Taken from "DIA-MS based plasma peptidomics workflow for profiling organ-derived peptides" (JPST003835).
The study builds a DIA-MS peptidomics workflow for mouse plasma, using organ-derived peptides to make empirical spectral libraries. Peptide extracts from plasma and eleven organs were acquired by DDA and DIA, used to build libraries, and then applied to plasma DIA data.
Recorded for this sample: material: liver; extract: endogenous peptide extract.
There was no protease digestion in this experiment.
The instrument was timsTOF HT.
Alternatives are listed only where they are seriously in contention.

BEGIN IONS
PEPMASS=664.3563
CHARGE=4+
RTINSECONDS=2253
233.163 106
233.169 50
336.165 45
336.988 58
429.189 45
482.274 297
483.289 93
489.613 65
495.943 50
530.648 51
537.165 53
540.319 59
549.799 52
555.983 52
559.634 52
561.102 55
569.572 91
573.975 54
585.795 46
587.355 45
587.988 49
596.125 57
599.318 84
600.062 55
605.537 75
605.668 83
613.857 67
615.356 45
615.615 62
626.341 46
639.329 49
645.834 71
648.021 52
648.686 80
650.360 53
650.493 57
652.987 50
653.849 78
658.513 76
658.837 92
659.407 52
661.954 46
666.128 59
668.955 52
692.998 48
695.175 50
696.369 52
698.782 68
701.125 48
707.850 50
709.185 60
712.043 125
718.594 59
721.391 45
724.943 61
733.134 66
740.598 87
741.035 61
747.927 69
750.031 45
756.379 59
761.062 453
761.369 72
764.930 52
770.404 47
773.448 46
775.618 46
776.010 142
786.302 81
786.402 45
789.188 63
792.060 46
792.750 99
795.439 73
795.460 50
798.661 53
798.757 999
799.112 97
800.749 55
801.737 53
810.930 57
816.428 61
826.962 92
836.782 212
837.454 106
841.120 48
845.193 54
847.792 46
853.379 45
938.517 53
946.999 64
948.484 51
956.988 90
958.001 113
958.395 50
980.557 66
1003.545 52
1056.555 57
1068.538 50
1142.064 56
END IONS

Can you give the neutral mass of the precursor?
2653.396 Da [(m/z − 1.00728) × 4].

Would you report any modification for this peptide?
Negative.

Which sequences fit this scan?
FIIFEEHSQSPLFVGKVVDPTHK, probability 0.99

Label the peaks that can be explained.
233.16 a2; 482.27 y4; 540.32 y10++; 599.32 y21++++; 613.86 y11++; 650.36 b5; 696.37 y6; 712.04 y19+++; 761.06 y20+++; 795.44 y7; 798.76 y21+++; 836.78 b22+++; 938.52 y17++; 980.56 y9